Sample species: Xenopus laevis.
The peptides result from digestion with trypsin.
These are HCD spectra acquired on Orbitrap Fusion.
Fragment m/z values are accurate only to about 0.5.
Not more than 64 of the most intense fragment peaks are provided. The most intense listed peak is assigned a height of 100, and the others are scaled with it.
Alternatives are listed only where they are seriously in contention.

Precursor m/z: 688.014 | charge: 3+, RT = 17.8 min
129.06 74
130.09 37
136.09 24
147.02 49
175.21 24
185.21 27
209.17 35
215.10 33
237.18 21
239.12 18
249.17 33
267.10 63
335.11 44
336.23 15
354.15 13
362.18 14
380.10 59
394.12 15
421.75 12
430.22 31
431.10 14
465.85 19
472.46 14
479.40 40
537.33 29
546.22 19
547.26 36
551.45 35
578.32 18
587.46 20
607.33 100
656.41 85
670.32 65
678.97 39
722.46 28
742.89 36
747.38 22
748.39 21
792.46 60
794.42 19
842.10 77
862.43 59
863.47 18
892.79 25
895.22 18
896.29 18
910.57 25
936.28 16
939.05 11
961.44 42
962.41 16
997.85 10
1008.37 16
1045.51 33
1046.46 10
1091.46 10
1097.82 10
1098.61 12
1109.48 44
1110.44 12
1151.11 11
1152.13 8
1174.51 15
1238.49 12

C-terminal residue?
Lysine, K.

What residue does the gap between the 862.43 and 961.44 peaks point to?
The separation is 99.01, consistent with valine (V) at residue mass 99.07.

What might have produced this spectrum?
LEHVVKEEHVDISPDGMK
P(correct): 0.99

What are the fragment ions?
y1-H2O: 129.06
y1: 147.02
a2: 215.10
y3: 335.11
b3: 380.10
b4: 479.40
y5: 547.26
b9(2+): 551.45
b5: 578.32
y16(3+): 607.33
y12(2+): 678.97
y13(2+): 742.89
y7: 747.38
y14(2+): 792.46
y15(2+): 842.10
y8: 862.43
y8 iso1: 863.47
b16(2+): 892.79
y16(2+): 910.57
y9: 961.44
y9 iso1: 962.41
y10: 1098.61